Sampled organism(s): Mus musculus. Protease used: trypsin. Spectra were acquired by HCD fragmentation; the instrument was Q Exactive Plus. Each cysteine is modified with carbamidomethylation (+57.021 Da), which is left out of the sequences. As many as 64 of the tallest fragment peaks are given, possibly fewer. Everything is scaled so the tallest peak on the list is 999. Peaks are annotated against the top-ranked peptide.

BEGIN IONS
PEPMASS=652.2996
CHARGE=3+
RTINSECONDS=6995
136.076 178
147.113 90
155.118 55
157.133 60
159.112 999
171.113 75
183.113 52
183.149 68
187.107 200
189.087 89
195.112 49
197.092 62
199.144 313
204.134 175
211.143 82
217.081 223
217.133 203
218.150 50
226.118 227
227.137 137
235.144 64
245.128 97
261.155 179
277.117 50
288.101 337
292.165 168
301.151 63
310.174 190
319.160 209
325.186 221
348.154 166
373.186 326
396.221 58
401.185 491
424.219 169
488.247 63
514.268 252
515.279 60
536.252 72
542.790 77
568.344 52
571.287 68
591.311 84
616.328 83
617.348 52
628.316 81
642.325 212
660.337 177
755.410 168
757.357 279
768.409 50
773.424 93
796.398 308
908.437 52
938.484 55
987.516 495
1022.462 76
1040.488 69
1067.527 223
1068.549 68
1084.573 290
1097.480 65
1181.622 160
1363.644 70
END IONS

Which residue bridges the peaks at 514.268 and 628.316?
It works out to 114.048, which fits asparagine (N) (residue mass 114.043).

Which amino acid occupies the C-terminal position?
It is asparagine (N).

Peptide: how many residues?
16 residues.

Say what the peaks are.
y2 261.16
y3 424.22
y6 796.40
y9 1097.48
b2 288.10
b3 401.19
b4 514.27
b5 628.32
b6 757.36
y8-H2O 1022.46
a3 373.19
internal PFQY 536.25
Y immonium 136.08

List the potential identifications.
[+26.0157]-TCLLNETGDEPFQYKN (confidence 90%)

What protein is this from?
Glutamine synthetase (Glul, P15105), residues 358 to 373; the same sequence is also encoded elsewhere (other genes: 1).

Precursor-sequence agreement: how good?
The m/z should be 652.2999 in theory, so the error is -0.4 ppm.